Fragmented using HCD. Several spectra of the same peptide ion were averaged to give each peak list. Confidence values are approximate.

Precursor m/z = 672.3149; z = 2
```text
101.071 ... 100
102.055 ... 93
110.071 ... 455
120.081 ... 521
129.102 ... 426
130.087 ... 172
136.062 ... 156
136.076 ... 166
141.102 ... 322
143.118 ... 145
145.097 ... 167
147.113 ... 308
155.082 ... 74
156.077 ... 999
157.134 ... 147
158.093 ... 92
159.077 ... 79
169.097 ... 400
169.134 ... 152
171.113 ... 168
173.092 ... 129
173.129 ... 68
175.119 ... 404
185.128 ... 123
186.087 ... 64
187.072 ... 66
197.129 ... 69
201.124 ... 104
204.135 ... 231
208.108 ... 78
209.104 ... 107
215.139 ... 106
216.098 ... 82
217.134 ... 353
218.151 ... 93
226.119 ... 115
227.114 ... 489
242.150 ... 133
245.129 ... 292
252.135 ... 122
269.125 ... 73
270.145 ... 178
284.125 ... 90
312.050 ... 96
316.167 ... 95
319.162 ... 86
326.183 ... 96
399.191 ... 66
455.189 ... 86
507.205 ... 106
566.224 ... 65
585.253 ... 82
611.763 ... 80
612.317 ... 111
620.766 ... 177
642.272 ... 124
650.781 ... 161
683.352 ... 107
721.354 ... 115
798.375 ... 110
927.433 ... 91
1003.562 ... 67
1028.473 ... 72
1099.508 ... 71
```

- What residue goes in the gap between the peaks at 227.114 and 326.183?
  The residue matching the gap of 99.069 is valine (V), residue mass 99.068.

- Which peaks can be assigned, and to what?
  156.08 y1
227.11 y2
326.18 y3
612.32 y6
683.35 y7
798.38 y8
927.43 y9
1028.47 y10
1099.51 y11
245.13 b2
316.17 b3
209.10 y2-H2O
217.13 a2
252.14 int(PAT-H2O)
270.15 int(PAT)
399.19 int(PATE)
585.25 int(PATEN(+0.98)A)
102.06 imm(E)
110.07 imm(H)
120.08 imm(F)

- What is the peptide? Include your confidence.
  FPATEN(+0.98)AANTVAH (98%)

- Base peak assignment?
  Ion y1 is the peak at m/z 156.077: the last residue (H), charge 1+.

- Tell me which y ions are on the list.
  y1, y2, y3, y6, y7, y8, y9, y10 and y11.

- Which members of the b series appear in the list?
  b2 and b3.